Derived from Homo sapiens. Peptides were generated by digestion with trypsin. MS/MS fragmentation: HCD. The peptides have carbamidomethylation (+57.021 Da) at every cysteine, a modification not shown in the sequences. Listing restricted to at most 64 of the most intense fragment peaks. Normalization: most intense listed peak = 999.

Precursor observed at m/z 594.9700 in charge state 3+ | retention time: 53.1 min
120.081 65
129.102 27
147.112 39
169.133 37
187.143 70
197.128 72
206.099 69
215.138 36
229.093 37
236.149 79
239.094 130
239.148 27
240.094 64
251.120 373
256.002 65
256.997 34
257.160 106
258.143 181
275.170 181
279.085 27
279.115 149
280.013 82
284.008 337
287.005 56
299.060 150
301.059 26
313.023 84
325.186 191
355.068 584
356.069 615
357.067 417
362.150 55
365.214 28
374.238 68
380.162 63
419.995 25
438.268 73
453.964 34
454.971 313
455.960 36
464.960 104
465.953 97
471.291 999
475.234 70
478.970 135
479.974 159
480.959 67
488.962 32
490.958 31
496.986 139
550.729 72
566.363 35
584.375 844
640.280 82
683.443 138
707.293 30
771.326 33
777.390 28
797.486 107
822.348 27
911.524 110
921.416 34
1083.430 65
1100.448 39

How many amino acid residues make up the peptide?
It has 15 residues.

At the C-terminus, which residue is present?
The residue is lysine (K).

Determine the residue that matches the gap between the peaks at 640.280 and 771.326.
Difference 131.046, in line with methionine (M) (residue mass 131.040).

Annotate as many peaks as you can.
y4 = 471.291 | y5 = 584.375 | a2 = 251.120 | int(PVQ) = 325.186 | y2 = 275.170 | y2-17 = 258.143 | b2 = 279.115 | y6 = 683.443 | y8 = 911.524 | y7 = 797.486 | y2-18 = 257.160 | b5 = 640.280 | y4(2+) = 236.149 | int(LPVQ) = 438.268 | int(PV) = 197.128 | b4-18 = 475.234 | int(TI-28) = 187.143 | y3 = 374.238 | imm. F = 120.081 | b9-17 = 1083.430 | b3 = 380.162 | b3-18 = 362.150 | y1 = 147.112 | b9 = 1100.448 | int(NN) = 229.093 | int(PV-28) = 169.133 | int(TI) = 215.138 | b6 = 771.326 | y1-18 = 129.102

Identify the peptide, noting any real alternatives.
MFTIM(ox)MTNNVLPVQK
Probability: 90%
Other possibilities: MFTIMM(ox)TNNVLPVQK (confidence 5%)
Positional isomers that this scan does not fully resolve.

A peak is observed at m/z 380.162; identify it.
Ion b3 is the peak at m/z 380.162: the first 3 residues (MFT), charge 1+.